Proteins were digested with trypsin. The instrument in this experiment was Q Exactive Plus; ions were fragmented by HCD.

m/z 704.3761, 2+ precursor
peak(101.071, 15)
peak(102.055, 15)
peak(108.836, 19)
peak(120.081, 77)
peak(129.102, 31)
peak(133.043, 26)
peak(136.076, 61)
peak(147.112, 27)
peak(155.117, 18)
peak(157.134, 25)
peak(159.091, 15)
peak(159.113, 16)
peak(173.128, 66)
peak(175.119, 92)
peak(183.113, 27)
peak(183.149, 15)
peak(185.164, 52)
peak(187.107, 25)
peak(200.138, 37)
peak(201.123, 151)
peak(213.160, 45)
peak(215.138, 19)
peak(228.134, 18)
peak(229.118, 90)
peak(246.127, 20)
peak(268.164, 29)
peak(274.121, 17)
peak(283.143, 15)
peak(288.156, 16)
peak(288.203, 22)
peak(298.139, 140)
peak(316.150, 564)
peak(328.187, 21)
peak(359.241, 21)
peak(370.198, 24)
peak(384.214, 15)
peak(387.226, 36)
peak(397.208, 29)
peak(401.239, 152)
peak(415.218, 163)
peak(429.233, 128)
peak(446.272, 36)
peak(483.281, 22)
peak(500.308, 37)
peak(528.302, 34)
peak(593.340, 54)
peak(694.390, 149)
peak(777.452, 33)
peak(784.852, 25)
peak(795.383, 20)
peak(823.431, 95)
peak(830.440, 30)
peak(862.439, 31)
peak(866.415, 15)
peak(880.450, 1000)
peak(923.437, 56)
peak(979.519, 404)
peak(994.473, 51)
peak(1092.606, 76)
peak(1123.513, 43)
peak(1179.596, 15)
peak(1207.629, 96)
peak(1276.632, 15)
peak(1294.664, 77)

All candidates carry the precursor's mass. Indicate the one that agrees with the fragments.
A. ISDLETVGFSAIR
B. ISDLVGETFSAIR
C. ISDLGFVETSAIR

B

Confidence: 99%
Peak labels: 102.055 imm E; 120.081 imm F; 173.128 a2+; 175.119 y1+; 183.113 b2-H2O+; 185.164 internal-LV-CO; 201.123 b2+; 213.160 internal-LV; 229.118 internal-DL; 288.156 a3+; 288.203 y2+; 298.139 b3-H2O+; 316.150 b3+; 328.187 internal-DLV; 359.241 y3+; 401.239 a4+; 415.218 internal-SDLV; 429.233 b4+; 446.272 y4+; 500.308 a5+; 528.302 b5+; 593.340 y5+; 694.390 y6+; 823.431 y7+; 862.439 y8-H2O+; 880.450 y8+; 979.519 y9+; 1092.606 y10+; 1207.629 y11+; 1294.664 y12+